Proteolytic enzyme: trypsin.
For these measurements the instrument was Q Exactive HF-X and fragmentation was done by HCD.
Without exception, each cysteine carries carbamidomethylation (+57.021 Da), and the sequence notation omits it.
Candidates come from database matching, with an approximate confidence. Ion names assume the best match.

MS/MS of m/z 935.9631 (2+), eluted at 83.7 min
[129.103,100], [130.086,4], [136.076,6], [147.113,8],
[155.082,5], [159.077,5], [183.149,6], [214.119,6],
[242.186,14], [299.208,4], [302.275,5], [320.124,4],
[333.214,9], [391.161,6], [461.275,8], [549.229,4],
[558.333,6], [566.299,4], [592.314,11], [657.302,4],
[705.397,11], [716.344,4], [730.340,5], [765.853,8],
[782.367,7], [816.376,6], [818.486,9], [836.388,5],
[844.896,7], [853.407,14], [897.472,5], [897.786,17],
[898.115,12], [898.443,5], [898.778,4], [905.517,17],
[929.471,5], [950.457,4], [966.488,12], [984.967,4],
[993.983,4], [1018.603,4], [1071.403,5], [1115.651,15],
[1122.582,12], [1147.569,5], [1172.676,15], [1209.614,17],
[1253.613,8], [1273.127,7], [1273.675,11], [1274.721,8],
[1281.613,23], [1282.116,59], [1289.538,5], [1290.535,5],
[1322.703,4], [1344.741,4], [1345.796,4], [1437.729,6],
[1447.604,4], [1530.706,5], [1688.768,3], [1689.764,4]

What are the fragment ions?
y1 +K 147.113
y5 566.299
y7 +SE 782.367
y8 +A 853.407
y9 +I 966.488
y11 +GV 1122.582
y12 +S 1209.614
y13 +L 1322.703
y14 +D 1437.729
b2 +SA 159.077
b6 549.229
y1-H2O 129.103
y1-NH3 130.086
y8-NH3 836.388

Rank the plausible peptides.
SAAGFDLSGVIASEANFSK, 0.99

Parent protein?
Thylakoid lumenal protein (Esi_0130_0035, D7FJ97), residues 79 to 97.

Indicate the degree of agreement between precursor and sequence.
From the calculated m/z, 935.9627, an error of +0.4 ppm follows.

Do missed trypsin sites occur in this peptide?
No missed sites.